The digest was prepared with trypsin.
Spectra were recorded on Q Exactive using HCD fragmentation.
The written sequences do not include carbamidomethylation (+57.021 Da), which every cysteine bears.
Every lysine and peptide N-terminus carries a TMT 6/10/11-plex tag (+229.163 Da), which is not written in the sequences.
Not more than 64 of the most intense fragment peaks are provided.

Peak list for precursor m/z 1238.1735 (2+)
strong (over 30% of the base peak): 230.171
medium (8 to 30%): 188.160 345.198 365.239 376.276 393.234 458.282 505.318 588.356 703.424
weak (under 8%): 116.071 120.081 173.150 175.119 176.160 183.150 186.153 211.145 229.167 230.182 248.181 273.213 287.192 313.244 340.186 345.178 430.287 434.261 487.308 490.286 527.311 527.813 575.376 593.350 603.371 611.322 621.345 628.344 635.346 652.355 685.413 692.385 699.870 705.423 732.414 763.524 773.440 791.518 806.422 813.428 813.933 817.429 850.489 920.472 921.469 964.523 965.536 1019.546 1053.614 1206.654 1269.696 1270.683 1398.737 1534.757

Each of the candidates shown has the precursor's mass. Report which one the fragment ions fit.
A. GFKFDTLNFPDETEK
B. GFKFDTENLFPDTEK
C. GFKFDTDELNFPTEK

GFKFDTDELNFPTEK, listed as C.

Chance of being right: 0.99
Fragment annotation: 120.08 [immonium F], 230.17 [tag ion], 287.19 [b1], 376.28 [y1], 434.26 [b2], 487.31 [y2-H2O], 505.32 [y2], 588.36 [y3-H2O], 635.35 [b7²⁺], 685.41 [y4-H2O], 699.87 [b8²⁺], 703.42 [y4], 763.52 [a3], 791.52 [b3], 813.43 [b10²⁺], 850.49 [y5], 964.52 [y6], 1053.61 [b5], 1206.65 [y8], 1269.70 [b7], 1398.74 [b8]